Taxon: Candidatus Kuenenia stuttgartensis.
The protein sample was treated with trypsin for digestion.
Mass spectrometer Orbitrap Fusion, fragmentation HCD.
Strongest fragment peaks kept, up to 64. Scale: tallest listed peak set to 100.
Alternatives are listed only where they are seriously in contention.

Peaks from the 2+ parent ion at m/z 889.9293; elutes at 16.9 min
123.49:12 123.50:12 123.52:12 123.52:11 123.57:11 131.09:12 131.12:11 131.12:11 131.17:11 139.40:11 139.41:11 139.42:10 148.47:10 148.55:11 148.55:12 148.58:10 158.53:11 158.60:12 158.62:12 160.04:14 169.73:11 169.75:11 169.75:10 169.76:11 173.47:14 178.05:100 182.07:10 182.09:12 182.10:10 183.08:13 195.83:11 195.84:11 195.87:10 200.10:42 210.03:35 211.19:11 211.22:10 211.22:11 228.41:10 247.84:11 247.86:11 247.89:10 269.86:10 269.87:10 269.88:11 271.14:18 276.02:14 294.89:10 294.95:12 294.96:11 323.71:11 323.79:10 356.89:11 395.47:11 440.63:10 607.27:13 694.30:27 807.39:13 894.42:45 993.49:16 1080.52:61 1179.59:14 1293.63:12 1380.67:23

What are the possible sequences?
1. AQAQSNVSVSLSGSDNSK [secure, 99%]

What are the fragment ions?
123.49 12 ?
123.50 12 ?
123.52 12 ?
123.52 11 ?
123.57 11 ?
131.09 12 ?
131.12 11 ?
131.12 11 ?
131.17 11 ?
139.40 11 ?
139.41 11 ?
139.42 10 ?
148.47 10 ?
148.55 11 ?
148.55 12 ?
148.58 10 ?
158.53 11 ?
158.60 12 ?
158.62 12 ?
160.04 14 ?
169.73 11 ?
169.75 11 ?
169.75 10 ?
169.76 11 ?
173.47 14 ?
178.05 100 ?
182.07 10 ?
182.09 12 b2-H2O
182.10 10 ?
183.08 13 b2-NH3
195.83 11 ?
195.84 11 ?
195.87 10 ?
200.10 42 b2
210.03 35 ?
211.19 11 ?
211.22 10 ?
211.22 11 ?
228.41 10 ?
247.84 11 ?
247.86 11 ?
247.89 10 ?
269.86 10 ?
269.87 10 ?
269.88 11 ?
271.14 18 b3
276.02 14 ?
294.89 10 ?
294.95 12 ?
294.96 11 ?
323.71 11 ?
323.79 10 ?
356.89 11 ?
395.47 11 ?
440.63 10 ?
607.27 13 y6
694.30 27 y7
807.39 13 y8
894.42 45 y9
993.49 16 y10
1080.52 61 y11
1179.59 14 y12
1293.63 12 y13
1380.67 23 y14

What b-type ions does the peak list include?
b2 and b3.

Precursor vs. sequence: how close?
We calculate m/z 889.9294, so the error is -0.1 ppm.